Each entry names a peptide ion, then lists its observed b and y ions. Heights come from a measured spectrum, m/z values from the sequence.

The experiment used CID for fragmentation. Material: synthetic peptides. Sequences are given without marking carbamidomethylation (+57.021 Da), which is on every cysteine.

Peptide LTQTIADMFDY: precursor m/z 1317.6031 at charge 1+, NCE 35
1136.529	100.0% [b10],
1103.471	13.0% [y9],
1021.502	82.0% [b9],
975.413	16.0% [y8],
874.365	56.0% [y7],
761.281	16.0% [y6],
743.393	31.0% [b7],
690.244	2.0% [y5],
628.366	13.0% [b6],
575.217	2.0% [y4],
557.329	15.0% [b5],
444.245	3.0% [b4]

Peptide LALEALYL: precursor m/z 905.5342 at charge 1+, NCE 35
792.450	2.0% [y7],
774.440	100.0% [b7],
721.413	3.0% [y6],
611.376	40.0% [b6],
608.329	2.0% [y5],
498.292	15.0% [b5],
427.255	2.0% [b4]

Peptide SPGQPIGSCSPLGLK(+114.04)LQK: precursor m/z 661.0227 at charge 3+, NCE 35
1351.667	2.0% [b14],
1238.583	2.0% [b13],
1181.562	2.0% [b12],
1097.668	2.0% [y9],
1010.636	14.0% [y8],
971.425	12.0% [b10],
917.978	9.0% [b17++],
913.583	5.0% [y7],
898.988	11.0% [y16++],
884.393	9.0% [b9],
870.477	4.0% [y15++],
853.948	3.0% [b16++],
806.448	100.0% [y14++],
800.499	28.0% [y6],
797.406	9.0% [b15++],
757.922	5.0% [y13++],
743.477	7.0% [y5],
724.362	3.0% [b8],
701.380	15.0% [y12++],
672.869	1.0% [y11++],
637.330	4.0% [b7],
630.393	12.0% [y4],
629.353	1.0% [y10++],
580.309	11.0% [b6],
549.338	5.0% [y9++],
505.821	23.0% [y8++],
467.225	1.0% [b5],
457.295	1.0% [y7++],
400.753	4.0% [y6++],
388.255	7.0% [y3],
372.242	2.0% [y5++],
370.172	21.0% [b4],
275.171	2.0% [y2],
242.114	2.0% [b3]